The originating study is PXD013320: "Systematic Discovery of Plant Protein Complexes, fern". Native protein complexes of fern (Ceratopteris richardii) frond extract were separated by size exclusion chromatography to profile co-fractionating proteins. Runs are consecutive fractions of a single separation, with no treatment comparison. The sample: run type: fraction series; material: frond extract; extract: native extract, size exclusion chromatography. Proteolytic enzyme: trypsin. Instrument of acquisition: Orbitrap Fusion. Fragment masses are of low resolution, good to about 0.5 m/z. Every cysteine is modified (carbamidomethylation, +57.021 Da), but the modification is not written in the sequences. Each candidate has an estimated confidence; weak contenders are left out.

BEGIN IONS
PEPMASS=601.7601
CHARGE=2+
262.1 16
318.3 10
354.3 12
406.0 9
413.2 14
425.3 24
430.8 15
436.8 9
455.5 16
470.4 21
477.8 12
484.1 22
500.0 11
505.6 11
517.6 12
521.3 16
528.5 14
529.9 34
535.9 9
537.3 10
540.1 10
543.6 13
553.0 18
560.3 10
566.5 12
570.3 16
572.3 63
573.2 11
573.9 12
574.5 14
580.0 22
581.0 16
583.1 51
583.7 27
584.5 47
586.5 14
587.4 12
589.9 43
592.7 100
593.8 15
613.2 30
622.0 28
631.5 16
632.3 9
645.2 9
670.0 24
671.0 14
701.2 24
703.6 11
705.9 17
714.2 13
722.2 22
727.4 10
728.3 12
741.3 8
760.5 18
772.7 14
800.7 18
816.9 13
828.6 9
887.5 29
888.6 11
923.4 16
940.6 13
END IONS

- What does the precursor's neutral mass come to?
  1201.506 Da = 2 × (m/z − 1.00728).

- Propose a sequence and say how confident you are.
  {"EWDAEFYSR": 0.99}

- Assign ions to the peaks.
  262.1 y2; 425.3 y3; 572.3 y4; 887.5 y7; 537.3 y8^2; 413.2 b3-18; 613.2 b5-18; 923.4 b7-18; 592.7 precursor-18^2; 573.2 y4 13C; 888.6 y7 13C

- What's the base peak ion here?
  Peak m/z 592.7 -> precursor-18^2: the whole peptide after loss of water.

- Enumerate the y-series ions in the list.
  y2, y3, y4, y7 and y8.